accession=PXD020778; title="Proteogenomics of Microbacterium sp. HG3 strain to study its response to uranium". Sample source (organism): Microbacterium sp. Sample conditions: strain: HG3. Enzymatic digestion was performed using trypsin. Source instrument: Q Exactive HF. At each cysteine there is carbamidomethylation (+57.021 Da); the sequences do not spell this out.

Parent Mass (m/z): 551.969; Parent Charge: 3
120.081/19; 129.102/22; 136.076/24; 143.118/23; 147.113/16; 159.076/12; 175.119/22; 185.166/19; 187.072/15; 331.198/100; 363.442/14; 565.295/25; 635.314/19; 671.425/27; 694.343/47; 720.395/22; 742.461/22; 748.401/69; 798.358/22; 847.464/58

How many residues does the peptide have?
A total of 14 residues.

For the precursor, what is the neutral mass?
1652.885 Da, which is the difference m/z − 1.00728 multiplied by 3.

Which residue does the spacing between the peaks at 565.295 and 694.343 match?
For a gap of 129.048, the match is glutamate (E), with residue mass 129.043.

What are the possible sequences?
SIRDYLVLEYAPSK
Conf.: 99%

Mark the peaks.
147.11 -> y(1); 331.20 -> y(3); 565.30 -> y(5); 694.34 -> y(6); 635.31 -> b(5); 748.40 -> b(6); 847.46 -> b(7); 129.10 -> y(1)-H2O; 136.08 -> imm. Y

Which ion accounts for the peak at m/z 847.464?
That's b(7) at m/z 847.464, in other words the first 7 residues (SIRDYLV), charge 1+.

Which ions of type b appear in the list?
b5, b6 and b7.